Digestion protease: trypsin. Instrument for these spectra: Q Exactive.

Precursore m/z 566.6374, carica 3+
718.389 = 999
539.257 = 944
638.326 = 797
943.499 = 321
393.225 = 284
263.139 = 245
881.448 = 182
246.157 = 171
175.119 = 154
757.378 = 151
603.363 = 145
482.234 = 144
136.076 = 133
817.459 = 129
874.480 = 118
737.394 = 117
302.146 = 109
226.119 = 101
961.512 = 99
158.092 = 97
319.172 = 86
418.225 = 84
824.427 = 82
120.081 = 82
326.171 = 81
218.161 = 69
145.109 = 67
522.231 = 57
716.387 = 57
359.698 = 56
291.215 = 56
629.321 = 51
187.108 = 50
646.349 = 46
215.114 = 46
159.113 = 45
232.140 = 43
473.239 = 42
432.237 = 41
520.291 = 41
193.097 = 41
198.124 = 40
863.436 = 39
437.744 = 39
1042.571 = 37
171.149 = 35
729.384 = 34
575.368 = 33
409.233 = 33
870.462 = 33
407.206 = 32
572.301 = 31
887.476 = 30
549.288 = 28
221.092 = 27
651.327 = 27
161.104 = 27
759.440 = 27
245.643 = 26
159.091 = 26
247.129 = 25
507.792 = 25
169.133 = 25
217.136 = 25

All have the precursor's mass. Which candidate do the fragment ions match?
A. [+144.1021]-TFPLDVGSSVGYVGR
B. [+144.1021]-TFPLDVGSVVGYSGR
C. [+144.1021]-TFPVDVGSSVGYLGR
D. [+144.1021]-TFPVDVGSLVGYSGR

[+144.1021]-TFPLDVGSVVGYSGR, labeled B.

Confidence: 99%
Labelled peaks: 175.12 (y1), 232.14 (y2), 319.17 (y3), 482.23 (y4), 539.26 (y5), 638.33 (y6), 737.39 (y7), 824.43 (y8), 881.45 (y9), 246.16 (b1), 393.23 (b2), 603.36 (b4), 718.39 (b5), 817.46 (b6), 874.48 (b7), 961.51 (b8), 158.09 (y1-NH3), 215.11 (y2-NH3), 302.15 (y3-NH3), 522.23 (y5-NH3), 863.44 (y9-H2O), 943.50 (b8-H2O), 1042.57 (b9-H2O), 218.16 (a1), 575.37 (a4), 159.11 (SV-CO internal), 187.11 (SV internal), 193.10 (GY-CO internal), 221.09 (GY internal), 326.17 (PLD internal), 473.24 (FPLD internal), 120.08 (imm F), 136.08 (imm Y), 145.11 (cleaved tag)